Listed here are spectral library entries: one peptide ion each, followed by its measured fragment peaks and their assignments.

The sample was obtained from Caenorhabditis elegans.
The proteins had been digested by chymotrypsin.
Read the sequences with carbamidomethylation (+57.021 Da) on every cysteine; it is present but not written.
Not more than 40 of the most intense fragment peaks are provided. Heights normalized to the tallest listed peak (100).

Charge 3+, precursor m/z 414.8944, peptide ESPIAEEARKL
816.459  100 = y7 | 183.149  77 | 129.103  69 | 616.378  44 = y5 | 745.421  36 = y6
276.934  33 | 216.135  32 | 171.077  30 | 487.336  25 = y4 | 571.394  18
126.055  18 | 173.092  18 | 929.543  17 = y8 | 727.411  16 = y6-H2O | 380.230  15
198.124  14 | 270.145  14 | 183.113  14 | 189.087  14 = a2 | 703.373  13
1026.596  13 = y9 | 201.087  13 | 132.102  12 = y1 | 120.081  12 | 189.124  12
319.143  12 | 211.145  12 | 157.134  11 | 199.072  11 = b2-H2O | 298.182  10
143.118  10 | 336.938  10 | 138.128  10 | 598.368  9 = y5-H2O | 387.272  9
185.129  9 | 465.276  9 = y8++ | 240.098  9 | 129.066  8 | 500.357  8
Confidence in the match: firm

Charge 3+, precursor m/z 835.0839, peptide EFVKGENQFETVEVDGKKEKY
435.225  100 | 254.150  32 | 249.124  22 = a2 | 277.119  21 = b2 | 383.229  18
1095.566  15 = y9 | 932.446  12 = b8 | 867.456  11 = y7 | 536.272  11 | 752.431  10 = y6
199.144  9 | 281.150  8 | 636.372  8 | 185.091  8 | 786.391  8 = y13++
966.525  7 = y8 | 186.124  7 | 1295.680  7 = y11 | 226.155  7 | 231.113  7
506.229  7 | 355.198  6 | 201.124  6 | 240.135  6 | 567.314  6 = y4
657.355  6 | 1194.633  6 = y10 | 443.261  6 = GKKE internal | 300.192  6 | 654.382  6
353.219  5 | 1291.594  5 = b11-H2O | 386.240  5 = KKE internal | 282.182  5 | 799.435  5
618.362  5 | 283.141  5 | 672.336  5 = b6-H2O | 1424.721  5 = y12 | 1077.554  5 = y9-H2O
Confidence in the match: firm